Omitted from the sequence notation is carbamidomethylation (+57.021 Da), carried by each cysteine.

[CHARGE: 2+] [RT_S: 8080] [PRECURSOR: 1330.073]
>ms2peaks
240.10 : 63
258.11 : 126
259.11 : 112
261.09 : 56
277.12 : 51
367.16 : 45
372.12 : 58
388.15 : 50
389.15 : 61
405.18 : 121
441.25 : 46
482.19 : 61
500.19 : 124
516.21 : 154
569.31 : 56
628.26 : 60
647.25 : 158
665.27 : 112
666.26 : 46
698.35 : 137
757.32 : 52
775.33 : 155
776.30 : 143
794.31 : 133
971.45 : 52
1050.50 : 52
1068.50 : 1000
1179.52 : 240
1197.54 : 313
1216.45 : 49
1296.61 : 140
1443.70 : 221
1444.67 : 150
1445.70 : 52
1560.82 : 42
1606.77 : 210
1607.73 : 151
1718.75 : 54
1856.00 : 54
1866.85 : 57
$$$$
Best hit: EFEQMEMQYFVEPGTDEQFFK
Conf.: very strong
Molecular formula: C121H167N25O39S2
Calculated mass: 2658.1294 Da
Share of listed intensity explained: 78%
Backbone bonds with an ion: 12 of 20
From protein: Glycine--tRNA ligase (glyQS, Q6MNT9)
Residues: 197-217
Species: Bdellovibrio bacteriovorus
Peaks accounted for: int(EQ-18) at 240.10 | int(EQ) at 258.11 | b2-18 at 259.11 | int(ME) at 261.09 | b2 at 277.12 | b3-18 at 388.15 | int(EQM) at 389.15 | int(FEQ) at 405.18 | y3 at 441.25 | b4-18 at 516.21 | y4 at 569.31 | int(PGTDEQ) at 628.26 | b5-18 at 647.25 | b5 at 665.27 | y5 at 698.35 | b6-18 at 776.30 | b6 at 794.31 | y8 at 971.45 | y9-18 at 1050.50 | y9 at 1068.50 | y10-18 at 1179.52 | y10 at 1197.54 | b9 at 1216.45 | y11 at 1296.61 | y12 at 1443.70 | y13 at 1606.77

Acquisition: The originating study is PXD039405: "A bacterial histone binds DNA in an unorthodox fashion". Sample conditions: organism: Bdellovibrio bacteriovorus; material: cells; extract: whole cell extract; method: Q Exactive, HCD, 120 min gradient. The digest was prepared with trypsin. How were the ions fragmented? By HCD.